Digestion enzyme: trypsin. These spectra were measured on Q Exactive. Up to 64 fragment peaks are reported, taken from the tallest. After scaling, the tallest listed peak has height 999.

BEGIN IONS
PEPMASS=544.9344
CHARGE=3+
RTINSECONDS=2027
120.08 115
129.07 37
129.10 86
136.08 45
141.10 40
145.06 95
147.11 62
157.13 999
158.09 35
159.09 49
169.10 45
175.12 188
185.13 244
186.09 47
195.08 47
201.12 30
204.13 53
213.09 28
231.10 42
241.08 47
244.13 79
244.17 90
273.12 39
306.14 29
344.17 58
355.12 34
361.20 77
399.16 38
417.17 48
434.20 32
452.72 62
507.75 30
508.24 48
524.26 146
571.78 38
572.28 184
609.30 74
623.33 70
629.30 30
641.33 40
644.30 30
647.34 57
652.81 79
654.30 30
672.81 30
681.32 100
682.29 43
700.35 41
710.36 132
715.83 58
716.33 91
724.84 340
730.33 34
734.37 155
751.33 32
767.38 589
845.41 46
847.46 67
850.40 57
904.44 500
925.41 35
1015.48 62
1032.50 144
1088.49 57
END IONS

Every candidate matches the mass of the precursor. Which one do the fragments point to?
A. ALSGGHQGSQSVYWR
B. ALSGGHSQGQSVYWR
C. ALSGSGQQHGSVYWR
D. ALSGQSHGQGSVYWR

The answer is C. Number of matched b and y ions: 9 for A, 9 for B, 14 for C and 10 for D.

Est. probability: 0.99
Interpreted peaks: y1 175.12; y2 361.20; y3 524.26; y4 623.33; y5 710.36; y6 767.38; y7 904.44; y7++ 452.72; y8 1032.50; y10++ 609.30; y11++ 652.81; y12++ 681.32; y13++ 724.84; b2 185.13; y1-NH3 158.09; y2-NH3 344.17; y8-NH3 1015.48; y8-H2O++ 507.75; y8-NH3++ 508.24; y9-H2O++ 571.78; y11-NH3++ 644.30; y12-NH3++ 672.81; y13-H2O++ 715.83; y13-NH3++ 716.33; a2 157.13; a3 244.17; int(SG) 145.06; int(GQ) 186.09; int(LS) 201.12; int(GSV) 244.13; int(SGQ) 273.12; imm. Y 136.08; imm. W 159.09